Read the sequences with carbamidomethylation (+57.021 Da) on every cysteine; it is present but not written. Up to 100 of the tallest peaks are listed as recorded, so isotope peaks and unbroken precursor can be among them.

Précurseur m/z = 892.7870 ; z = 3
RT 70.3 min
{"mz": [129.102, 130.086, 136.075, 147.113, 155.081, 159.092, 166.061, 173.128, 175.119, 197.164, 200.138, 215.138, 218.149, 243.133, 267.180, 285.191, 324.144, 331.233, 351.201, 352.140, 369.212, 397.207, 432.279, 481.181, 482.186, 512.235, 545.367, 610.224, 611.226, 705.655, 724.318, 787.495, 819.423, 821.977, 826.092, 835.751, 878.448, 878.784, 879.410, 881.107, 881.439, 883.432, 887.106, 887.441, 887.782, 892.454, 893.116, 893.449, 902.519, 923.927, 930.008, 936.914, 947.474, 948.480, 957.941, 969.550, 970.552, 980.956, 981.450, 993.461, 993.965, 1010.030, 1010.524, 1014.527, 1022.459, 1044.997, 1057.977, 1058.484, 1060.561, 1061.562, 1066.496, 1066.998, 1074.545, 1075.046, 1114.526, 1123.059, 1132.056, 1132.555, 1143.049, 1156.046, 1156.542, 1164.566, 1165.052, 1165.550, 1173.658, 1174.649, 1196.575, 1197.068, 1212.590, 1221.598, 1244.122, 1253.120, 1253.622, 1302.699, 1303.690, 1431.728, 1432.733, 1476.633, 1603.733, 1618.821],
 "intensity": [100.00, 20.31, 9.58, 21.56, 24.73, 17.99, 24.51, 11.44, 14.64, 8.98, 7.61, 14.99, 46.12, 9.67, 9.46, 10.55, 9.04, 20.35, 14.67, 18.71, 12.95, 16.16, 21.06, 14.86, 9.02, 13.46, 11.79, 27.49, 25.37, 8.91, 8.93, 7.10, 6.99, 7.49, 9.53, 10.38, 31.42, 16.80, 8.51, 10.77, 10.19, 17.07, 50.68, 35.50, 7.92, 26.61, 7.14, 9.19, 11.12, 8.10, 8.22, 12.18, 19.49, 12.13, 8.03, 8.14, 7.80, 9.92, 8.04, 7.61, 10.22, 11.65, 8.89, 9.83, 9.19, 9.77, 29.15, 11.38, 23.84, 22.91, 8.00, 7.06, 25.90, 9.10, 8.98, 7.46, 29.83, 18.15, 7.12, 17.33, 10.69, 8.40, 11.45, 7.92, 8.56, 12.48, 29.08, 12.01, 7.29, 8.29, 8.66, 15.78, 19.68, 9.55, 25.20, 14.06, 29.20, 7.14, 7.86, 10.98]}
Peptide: [+43.0058]-KLEDECSELKRDIDDLELTLAK
Conf.: confident
Molecular formula: C112H190N30O43S; Monoisotopic mass: 2675.3324 Da; Explained intensity: 51%; From protein: Myosin-7 (MYH7, P12883); Location: 942-963; Taxon: Homo sapiens; Order not shown by the fragments: S7-E8, L9-D14, L16-E17
Peak identities: {"147.11": "y1 +K", "218.15": "y2 +A", "331.23": "y3 +L", "432.28": "y4 +T", "545.37": "y5 +L", "787.50": "y7 +LE", "902.52": "y8 +D", "821.98": "y14++", "930.01": "y16++ +SE", "1010.03": "y17++ +C", "1074.55": "y18++ +E", "1132.06": "y19++ +D", "1196.58": "y20++ +E", "1253.12": "y21++ +L", "835.75": "y21+++", "285.19": "b2 +[+43.0058]-KL", "1066.50": "b17++", "129.10": "y1-H2O", "130.09": "y1-NH3", "200.14": "y2-H2O", "1123.06": "y19-H2O++", "1244.12": "y21-H2O++", "267.18": "b2-H2O", "397.21": "b3-NH3", "512.24": "b4-NH3", "879.41": "b14-NH3++", "936.91": "b15-NH3++", "993.46": "b16-NH3++", "1057.98": "b17-NH3++", "1114.53": "b18-NH3++", "1164.57": "b19-H2O++", "1165.05": "b19-NH3++", "1221.60": "b20-NH3++", "887.11": "precursor-NH3+++", "887.44": "precursor-NH3+++ 13C", "887.78": "precursor-NH3+++ 13C2", "993.97": "b16-NH3++ 13C", "1010.52": "y17++ 13C", "1058.48": "b17-NH3++ 13C", "1067.00": "b17++ 13C", "1075.05": "y18++ 13C", "1132.56": "y19++ 13C", "1165.55": "b19-NH3++ 13C", "1197.07": "y20++ 13C", "1253.62": "y21++ 13C"}

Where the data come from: Sampled organism(s): Homo sapiens. Sample details: clinical group: histologically normal; time: fetal; material: heart; extract: basic reversed-phase peptide fractionation; method: basic reversed-phase fractionation, LTQ Orbitrap Elite; fraction: 27. Digest: trypsin. Fragmented by HCD.